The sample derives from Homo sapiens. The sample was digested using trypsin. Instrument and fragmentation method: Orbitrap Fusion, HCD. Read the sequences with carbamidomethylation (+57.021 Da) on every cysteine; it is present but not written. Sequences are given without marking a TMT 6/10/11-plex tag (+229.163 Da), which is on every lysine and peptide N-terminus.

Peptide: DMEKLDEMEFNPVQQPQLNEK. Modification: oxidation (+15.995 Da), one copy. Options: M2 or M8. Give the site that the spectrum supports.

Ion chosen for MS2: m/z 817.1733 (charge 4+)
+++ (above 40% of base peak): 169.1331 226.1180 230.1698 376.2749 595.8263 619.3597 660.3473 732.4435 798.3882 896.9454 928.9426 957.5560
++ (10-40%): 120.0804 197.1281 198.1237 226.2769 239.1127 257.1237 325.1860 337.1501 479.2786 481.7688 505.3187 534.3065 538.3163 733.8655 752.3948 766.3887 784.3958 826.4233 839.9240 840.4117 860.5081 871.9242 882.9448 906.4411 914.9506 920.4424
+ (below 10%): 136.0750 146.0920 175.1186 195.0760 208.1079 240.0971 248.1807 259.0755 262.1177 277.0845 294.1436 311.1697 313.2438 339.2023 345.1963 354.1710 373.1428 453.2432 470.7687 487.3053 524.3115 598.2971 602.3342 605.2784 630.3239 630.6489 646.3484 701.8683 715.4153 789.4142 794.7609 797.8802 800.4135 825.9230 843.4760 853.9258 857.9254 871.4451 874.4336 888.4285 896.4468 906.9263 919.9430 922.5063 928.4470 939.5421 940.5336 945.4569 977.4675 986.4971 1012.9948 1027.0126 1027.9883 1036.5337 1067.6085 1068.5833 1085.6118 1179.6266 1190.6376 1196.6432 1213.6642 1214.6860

The site is M8, that is, DMEKLDEM[+15.9949]EFNPVQQPQLNEK. ion(s): b4^2 at 481.7688, b6^2 at 595.8263 and b7^2 at 660.3473 | fits: M8 | does not fit: M2.

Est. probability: 0.99
Assigned peaks:
120.08 Imm-F
169.13 internal PV-CO
197.13 internal PV
198.12 internal QP-CO
226.12 internal QP
230.17 whole tag
257.12 internal QQ
259.08 internal EM[+15.9949]-H2O
262.12 internal FN
277.08 internal EM[+15.9949]
311.17 internal NPV
325.19 internal PVQ
339.20 internal PQL
345.20 b1
376.27 y1
453.24 internal PVQQ
470.77 y6-NH3^2
479.28 y6^2
481.77 b4^2
487.31 y2-H2O
505.32 y2
534.31 y7-H2O^2
538.32 b5^2
595.83 b6^2
602.33 y3-NH3
605.28 b3
619.36 y3
660.35 b7^2
715.42 y4-NH3
732.44 y4
733.87 b8^2
798.39 b9^2
843.48 y5-NH3
860.51 y5
871.92 b10^2
919.94 b11-H2O^2
920.44 b11-H2O^2 M+1
928.94 b11^2
939.54 y6-H2O
940.53 y6-NH3
957.56 y6
977.47 b12^2
1067.61 y7-H2O
1068.58 y7-NH3
1085.61 y7
1190.64 b6
1196.64 y8-NH3
1213.66 y8